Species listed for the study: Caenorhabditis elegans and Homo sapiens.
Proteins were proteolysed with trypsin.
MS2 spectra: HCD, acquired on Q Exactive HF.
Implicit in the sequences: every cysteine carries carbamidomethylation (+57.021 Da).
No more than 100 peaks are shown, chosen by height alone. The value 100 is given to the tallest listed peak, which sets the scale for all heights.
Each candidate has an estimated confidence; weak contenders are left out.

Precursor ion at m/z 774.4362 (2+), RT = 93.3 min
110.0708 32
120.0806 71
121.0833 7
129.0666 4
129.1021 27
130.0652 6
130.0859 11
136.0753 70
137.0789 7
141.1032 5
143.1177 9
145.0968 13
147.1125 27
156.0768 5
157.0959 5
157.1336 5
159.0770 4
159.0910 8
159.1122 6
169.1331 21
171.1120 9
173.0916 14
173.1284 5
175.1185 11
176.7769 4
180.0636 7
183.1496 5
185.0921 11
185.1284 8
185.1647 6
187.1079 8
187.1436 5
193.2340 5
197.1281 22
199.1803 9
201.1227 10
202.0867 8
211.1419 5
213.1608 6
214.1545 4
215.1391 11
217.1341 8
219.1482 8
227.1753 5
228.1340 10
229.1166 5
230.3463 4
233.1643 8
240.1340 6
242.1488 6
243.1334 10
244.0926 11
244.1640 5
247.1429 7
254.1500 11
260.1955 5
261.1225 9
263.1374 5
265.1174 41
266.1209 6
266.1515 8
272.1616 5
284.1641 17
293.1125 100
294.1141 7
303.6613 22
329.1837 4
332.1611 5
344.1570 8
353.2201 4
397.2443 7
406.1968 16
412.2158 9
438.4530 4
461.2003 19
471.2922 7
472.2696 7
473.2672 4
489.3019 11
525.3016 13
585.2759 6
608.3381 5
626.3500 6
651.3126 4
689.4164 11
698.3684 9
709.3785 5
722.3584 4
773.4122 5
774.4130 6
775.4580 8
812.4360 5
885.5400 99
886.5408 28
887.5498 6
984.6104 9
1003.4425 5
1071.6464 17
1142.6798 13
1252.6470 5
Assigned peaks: y1 at 147.1125; y2 at 260.1955; y4 at 489.3019; y6 at 689.4164; y8 at 885.5400; y9 at 984.6104; y10 at 1071.6464; y11 at 1142.6798; b2 at 293.1125; b3 at 406.1968; y1-H2O at 129.1021; y1-NH3 at 130.0859; y4-H2O at 471.2922; y4-NH3 at 472.2696; a2 at 265.1174; int IAS-H2O at 254.1500; int IAS at 272.1616; int SLQ at 329.1837; int PVSL at 397.2443; int PVSLQ at 525.3016; int PVSLQT at 626.3500; immonium Y at 136.0753; immonium Y iso1 at 137.0789; a2 iso1 at 266.1209; b2 iso1 at 294.1141; y8 iso1 at 886.5408; y8 iso2 at 887.5498
Interpretation: YEIASVPVSLQTLK
How sure: 99%
Mods: none | Formula: C71H118N16O22 | Mass error: -1.8 ppm | Intensity explained: 47% | Protein match: WD repeat-containing protein WRAP73 (WRAP73, Q9P2S5) | Species: Homo sapiens | Stretches of unproven order: Y1-E2, P7-V8, S9-L10, Q11-T12